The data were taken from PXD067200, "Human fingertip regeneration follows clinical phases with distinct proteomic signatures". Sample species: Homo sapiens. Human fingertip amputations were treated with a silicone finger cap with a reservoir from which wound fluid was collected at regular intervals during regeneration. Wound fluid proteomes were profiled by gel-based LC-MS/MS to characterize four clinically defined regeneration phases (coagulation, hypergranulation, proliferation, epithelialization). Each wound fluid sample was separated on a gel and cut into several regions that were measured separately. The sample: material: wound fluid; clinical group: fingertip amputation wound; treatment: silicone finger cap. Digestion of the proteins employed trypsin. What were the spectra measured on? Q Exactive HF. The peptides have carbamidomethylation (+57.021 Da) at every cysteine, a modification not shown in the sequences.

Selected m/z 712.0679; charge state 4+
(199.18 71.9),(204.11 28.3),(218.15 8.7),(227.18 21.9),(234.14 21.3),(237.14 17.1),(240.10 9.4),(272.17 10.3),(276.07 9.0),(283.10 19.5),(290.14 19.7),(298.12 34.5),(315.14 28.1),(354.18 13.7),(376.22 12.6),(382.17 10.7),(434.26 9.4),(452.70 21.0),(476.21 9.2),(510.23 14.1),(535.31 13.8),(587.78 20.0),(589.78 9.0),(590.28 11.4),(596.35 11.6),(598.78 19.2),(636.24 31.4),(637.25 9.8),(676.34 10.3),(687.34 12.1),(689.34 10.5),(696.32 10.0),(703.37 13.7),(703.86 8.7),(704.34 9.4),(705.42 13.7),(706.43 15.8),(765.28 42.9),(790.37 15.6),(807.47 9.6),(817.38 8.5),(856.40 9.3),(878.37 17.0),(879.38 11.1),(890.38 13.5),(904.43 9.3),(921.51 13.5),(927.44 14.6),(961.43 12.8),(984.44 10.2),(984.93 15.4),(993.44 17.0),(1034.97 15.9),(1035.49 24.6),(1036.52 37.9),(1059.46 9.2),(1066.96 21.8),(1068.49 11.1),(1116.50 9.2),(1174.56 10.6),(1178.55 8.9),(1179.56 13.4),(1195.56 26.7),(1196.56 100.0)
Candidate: WQQGNVFS(+27.99)CSVM(+15.99)HEALHNHYTQK [0.20] or WQQGNVFSCS(+27.99)VM(+15.99)HEALHNHYTQK [0.20]
Positional isomers that this scan does not fully resolve.
Observed mass: 2844.242 Da
Fragment annotation under the best match: b2-NH3 at 298.12; b2 at 315.14; y3 at 376.22; y5 at 676.34; y11++ at 689.34; b6-NH3 at 696.32; y7 at 927.44; y16-CH4SO++ at 961.43; y16-H2O++ at 984.44; y16-NH3++ at 984.93; y16++ at 993.44; y17-CH4SO++ at 1034.97; y17++ at 1066.96; y18++ at 1116.50